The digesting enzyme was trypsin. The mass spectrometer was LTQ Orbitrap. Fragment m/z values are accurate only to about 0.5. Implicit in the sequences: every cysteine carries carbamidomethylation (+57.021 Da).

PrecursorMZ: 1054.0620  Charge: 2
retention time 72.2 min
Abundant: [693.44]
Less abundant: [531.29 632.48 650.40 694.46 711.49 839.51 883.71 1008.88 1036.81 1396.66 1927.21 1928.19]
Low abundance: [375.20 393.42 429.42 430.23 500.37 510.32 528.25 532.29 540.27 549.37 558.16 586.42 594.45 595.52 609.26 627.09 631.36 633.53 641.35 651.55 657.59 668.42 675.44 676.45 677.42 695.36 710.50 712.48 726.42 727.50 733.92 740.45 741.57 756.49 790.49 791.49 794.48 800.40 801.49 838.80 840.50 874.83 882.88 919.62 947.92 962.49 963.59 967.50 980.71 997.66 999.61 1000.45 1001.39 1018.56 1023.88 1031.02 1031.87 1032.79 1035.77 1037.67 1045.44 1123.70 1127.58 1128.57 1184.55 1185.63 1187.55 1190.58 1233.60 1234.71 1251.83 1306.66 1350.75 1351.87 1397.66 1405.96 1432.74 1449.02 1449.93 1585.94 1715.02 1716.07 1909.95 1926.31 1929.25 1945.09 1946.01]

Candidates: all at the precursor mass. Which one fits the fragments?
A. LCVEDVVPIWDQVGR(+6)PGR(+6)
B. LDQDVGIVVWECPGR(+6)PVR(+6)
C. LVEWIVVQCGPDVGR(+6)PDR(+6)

Answer: C

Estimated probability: 0.99
Peak identities:
ion	m/z
y3-H2O	375.20
y3	393.42
b4-H2O	510.32
b4	528.25
y5-H2O	594.45
b5	641.35
y12-H2O 2+	675.44
y6-H2O	693.44
y6	711.49
y13 2+	733.92
b6	740.45
b6 isotope	741.57
y14 2+	790.49
b7	839.51
b7 isotope	840.50
y15 2+	883.71
y9-H2O	962.49
y9-NH3	963.59
b8	967.50
y17 2+	997.66
b9	1127.58
b9 isotope	1128.57
b10	1184.55
y12-NH3	1350.75
y12-NH3 isotope	1351.87
b12	1396.66
b12 isotope	1397.66
b15	1715.02
b15 isotope	1716.07
b17-NH3	1909.95
b17	1927.21
b17 isotope	1928.19